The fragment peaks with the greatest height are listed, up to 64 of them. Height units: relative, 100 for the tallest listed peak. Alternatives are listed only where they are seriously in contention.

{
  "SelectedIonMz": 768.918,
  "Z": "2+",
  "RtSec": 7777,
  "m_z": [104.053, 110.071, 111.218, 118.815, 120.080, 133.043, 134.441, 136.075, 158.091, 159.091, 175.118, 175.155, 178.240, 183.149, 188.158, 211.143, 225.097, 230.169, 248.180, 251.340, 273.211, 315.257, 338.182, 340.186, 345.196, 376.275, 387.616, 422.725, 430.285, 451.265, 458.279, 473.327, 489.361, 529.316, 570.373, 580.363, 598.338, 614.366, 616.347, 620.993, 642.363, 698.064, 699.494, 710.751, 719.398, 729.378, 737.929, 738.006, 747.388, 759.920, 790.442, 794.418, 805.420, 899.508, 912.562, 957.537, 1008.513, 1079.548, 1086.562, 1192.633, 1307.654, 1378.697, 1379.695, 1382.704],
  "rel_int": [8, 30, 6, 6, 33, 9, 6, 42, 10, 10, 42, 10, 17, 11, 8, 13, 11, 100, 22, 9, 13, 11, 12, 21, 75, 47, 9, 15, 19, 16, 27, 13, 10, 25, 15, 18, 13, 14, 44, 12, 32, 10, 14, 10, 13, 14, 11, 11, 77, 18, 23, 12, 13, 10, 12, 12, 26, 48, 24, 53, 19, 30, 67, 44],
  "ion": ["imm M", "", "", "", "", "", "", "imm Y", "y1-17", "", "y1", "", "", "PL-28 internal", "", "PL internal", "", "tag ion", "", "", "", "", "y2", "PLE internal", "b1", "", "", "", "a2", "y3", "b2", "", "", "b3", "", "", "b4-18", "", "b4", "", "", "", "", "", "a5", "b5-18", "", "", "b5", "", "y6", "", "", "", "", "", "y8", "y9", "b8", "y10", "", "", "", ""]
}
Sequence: [TMT6plex]-DIASMPLELYR
Chance of being right: 99%
Mods: a TMT 6/10/11-plex tag on the N-terminus
Molecular formula: C66[13C]4H114N15[15N]O20S
Theoretical neutral mass: 1535.8221 Da
Share of listed intensity explained: 53%
Cleavages seen: 8 of 10
Protein: VWFA domain-containing protein (COL6A2, A0ABI8AFK9)
Location: 208-218
Species: Felis catus

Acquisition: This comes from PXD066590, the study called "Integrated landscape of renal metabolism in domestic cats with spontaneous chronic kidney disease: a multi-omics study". Species: Felis catus. Recorded for this sample: material: kidney medulla. The proteins underwent trypsin digestion. MS instrument: Orbitrap Fusion Lumos.